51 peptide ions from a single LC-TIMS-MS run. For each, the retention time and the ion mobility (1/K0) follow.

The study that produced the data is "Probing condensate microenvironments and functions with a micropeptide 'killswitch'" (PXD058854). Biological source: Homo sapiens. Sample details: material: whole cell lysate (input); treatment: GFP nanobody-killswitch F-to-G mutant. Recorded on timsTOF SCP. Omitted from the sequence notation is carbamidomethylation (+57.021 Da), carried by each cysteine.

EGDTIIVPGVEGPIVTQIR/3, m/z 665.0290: 49.6 min, 1/K0 0.933
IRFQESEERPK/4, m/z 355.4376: 14.2 min, 1/K0 0.687
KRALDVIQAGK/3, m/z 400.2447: 16.9 min, 1/K0 0.770
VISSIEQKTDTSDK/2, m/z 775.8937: 15.1 min, 1/K0 1.077
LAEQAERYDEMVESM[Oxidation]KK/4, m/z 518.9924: 29.8 min, 1/K0 0.789
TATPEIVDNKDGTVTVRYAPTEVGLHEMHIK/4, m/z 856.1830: 37.2 min, 1/K0 1.092
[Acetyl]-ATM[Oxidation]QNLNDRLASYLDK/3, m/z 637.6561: 43.3 min, 1/K0 0.867
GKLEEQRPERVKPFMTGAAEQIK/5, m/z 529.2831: 24.6 min, 1/K0 0.860
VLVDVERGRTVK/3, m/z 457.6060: 18.2 min, 1/K0 0.735
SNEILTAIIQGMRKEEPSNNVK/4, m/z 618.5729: 48.6 min, 1/K0 0.878
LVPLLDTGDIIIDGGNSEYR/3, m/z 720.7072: 54.5 min, 1/K0 0.993
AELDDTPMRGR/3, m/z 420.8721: 17.0 min, 1/K0 0.732
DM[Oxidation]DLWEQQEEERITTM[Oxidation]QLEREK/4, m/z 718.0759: 41.1 min, 1/K0 0.898
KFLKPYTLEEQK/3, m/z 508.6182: 22.1 min, 1/K0 0.856
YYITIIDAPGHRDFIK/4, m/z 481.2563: 39.4 min, 1/K0 0.796
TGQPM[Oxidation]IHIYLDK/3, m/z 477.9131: 34.8 min, 1/K0 0.781
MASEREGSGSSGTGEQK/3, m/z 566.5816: 10.5 min, 1/K0 0.782
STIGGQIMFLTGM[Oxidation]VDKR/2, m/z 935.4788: 46.5 min, 1/K0 1.147
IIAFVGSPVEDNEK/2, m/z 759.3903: 37.3 min, 1/K0 1.023
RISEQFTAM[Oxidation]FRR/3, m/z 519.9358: 32.6 min, 1/K0 0.814
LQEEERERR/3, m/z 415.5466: 10.4 min, 1/K0 0.695
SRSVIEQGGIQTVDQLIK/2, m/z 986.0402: 41.3 min, 1/K0 1.128
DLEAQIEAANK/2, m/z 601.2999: 27.9 min, 1/K0 0.892
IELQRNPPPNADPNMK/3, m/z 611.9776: 21.0 min, 1/K0 0.869
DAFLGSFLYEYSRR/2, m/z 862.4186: 49.9 min, 1/K0 1.158
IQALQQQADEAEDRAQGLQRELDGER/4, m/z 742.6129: 39.8 min, 1/K0 0.948
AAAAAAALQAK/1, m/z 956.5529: 16.3 min, 1/K0 1.312
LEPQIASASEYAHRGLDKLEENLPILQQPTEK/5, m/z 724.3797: 50.5 min, 1/K0 0.967
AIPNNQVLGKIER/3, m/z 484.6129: 28.0 min, 1/K0 0.778
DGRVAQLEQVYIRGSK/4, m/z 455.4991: 29.7 min, 1/K0 0.722
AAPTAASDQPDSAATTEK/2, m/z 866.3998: 13.5 min, 1/K0 1.072
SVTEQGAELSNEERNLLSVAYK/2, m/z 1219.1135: 43.1 min, 1/K0 1.363
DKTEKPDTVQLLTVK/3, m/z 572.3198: 29.0 min, 1/K0 0.831
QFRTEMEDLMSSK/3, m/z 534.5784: 33.5 min, 1/K0 0.799
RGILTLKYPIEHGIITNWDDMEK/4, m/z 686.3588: 43.7 min, 1/K0 0.962
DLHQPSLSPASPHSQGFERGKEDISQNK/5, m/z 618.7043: 22.2 min, 1/K0 0.923
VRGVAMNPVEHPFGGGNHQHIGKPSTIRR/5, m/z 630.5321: 21.0 min, 1/K0 0.929
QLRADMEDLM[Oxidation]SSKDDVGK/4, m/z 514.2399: 31.3 min, 1/K0 0.830
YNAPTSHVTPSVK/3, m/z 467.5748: 17.4 min, 1/K0 0.792
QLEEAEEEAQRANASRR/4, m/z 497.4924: 16.4 min, 1/K0 0.777
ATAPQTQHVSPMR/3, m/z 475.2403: 14.2 min, 1/K0 0.822
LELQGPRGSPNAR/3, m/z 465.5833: 18.3 min, 1/K0 0.786
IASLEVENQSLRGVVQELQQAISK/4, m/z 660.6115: 60.3 min, 1/K0 0.889
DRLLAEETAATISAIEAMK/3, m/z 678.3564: 55.8 min, 1/K0 0.965
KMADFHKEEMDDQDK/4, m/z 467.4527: 13.8 min, 1/K0 0.784
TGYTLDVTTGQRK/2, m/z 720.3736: 21.7 min, 1/K0 1.012
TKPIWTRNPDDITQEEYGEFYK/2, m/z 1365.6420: 37.3 min, 1/K0 1.356
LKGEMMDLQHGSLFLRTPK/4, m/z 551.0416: 37.5 min, 1/K0 0.839
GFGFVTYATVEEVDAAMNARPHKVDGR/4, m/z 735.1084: 48.5 min, 1/K0 0.959
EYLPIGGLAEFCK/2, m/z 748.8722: 48.1 min, 1/K0 1.016
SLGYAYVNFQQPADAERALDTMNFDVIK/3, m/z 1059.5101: 54.9 min, 1/K0 1.106